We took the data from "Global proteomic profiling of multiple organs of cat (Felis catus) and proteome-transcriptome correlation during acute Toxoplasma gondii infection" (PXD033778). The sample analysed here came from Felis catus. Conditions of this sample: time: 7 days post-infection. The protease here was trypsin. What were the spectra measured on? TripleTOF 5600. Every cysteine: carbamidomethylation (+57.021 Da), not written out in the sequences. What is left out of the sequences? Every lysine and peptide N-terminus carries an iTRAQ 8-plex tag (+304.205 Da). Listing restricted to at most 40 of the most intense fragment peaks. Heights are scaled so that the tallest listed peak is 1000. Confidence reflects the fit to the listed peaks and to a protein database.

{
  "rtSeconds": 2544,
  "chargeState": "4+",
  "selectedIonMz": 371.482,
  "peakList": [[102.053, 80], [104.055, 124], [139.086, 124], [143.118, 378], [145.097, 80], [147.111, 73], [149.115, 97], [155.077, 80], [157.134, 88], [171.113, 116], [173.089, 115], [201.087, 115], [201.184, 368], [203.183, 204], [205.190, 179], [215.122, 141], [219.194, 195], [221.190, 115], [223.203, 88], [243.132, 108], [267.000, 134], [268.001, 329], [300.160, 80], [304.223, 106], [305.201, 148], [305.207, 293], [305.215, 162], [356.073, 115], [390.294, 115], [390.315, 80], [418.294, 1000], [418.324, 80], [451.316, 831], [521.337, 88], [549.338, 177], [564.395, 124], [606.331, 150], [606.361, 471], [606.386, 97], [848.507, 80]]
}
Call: LMGLEALK
How sure: very high, 98%
Formula: C53[13C]14H119N15[15N]2O17S
Calculated monoisotopic mass: 1481.9101 Da
Matched intensity: 40%
Cleavages seen: 5 of 7
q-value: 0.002
Precursor neutral mass: 1481.899 Da
Residues whose order the peaks leave open: L4-A6
Marked peaks: 418.294 b1 | 451.316 y1 | 606.361 b3 | 549.338 b2 | 564.395 y2 | 104.055 imm. M | 390.294 a1 | 521.337 a2 | 102.053 imm. E